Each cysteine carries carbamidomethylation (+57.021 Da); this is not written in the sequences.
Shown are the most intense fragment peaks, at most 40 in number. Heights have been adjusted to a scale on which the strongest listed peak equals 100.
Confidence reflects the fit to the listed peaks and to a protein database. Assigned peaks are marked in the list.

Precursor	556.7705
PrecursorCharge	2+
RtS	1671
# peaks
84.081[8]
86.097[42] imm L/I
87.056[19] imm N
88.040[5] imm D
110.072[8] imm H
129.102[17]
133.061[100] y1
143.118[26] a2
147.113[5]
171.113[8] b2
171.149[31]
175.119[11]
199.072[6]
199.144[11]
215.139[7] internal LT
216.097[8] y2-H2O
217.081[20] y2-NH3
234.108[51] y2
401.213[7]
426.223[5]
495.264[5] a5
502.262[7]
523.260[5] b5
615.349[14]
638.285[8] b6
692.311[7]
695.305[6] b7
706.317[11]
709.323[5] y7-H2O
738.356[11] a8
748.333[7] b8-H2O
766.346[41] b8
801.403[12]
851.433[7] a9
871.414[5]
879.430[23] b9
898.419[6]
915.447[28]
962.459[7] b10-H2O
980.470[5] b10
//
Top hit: GLNTHDGALTN [very strong]
PTMs: none
Elemental formula: C45H73N15O18
Calculated monoisotopic mass: 1111.5258 Da
Intensity explained: 69%
Bonds covered: 7 of 10
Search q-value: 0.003
Protein's organism: Amycolatopsis mediterranei
Cleavage: one end was not made by the enzyme
Order not fixed by the main ion series: G1-L2, N3-H5

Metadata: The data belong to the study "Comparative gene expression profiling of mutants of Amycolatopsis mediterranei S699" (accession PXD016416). The sample was obtained from Amycolatopsis mediterranei S699. Peptides were produced with trypsin as the protease. Instrument of acquisition: Q Exactive.